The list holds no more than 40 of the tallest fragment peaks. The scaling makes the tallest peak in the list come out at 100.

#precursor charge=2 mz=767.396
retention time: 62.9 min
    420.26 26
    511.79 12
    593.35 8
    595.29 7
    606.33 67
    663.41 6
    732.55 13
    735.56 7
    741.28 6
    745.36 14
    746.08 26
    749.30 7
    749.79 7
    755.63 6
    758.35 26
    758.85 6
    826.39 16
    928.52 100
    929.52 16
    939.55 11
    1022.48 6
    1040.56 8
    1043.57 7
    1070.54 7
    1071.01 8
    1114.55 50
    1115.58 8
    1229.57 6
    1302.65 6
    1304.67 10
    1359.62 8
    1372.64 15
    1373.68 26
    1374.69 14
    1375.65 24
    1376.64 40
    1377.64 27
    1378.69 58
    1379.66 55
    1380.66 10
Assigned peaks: y5 (595.29) | y8 (928.52) | y9 (1043.57) | y10 (1114.55) | b1 (420.26) | b3 (606.33) | b4 (663.41) | b5 (826.39) | b6 (939.55) | b7 (1040.56) | b9 (1302.65) | b10 (1359.62) | b7-H2O (1022.48) | p-H2O++ (758.35) | y8 isotope (929.52) | y10 isotope (1115.58)
Match: (tmtpro)-DADGYITYVGR
Match probability: 99%
Modifications: a TMTpro tag on the N-terminus | Formula: C62[13C]7H105N15[15N]2O22 | Observed mass: 1532.777 Da | Order taken from the database: Y8-V9

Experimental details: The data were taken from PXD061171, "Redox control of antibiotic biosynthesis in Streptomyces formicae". The sample is from Streptomyces formicae. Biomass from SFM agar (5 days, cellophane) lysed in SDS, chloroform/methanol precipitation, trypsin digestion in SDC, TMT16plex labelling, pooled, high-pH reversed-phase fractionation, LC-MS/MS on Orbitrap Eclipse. Sample conditions: material: whole-cell biomass; medium: SFM agar; time: 5 days growth. Protease for the digest: trypsin. Instrument: Orbitrap Eclipse; fragmentation: CID. Expect fragment mass errors of up to 0.5 m/z.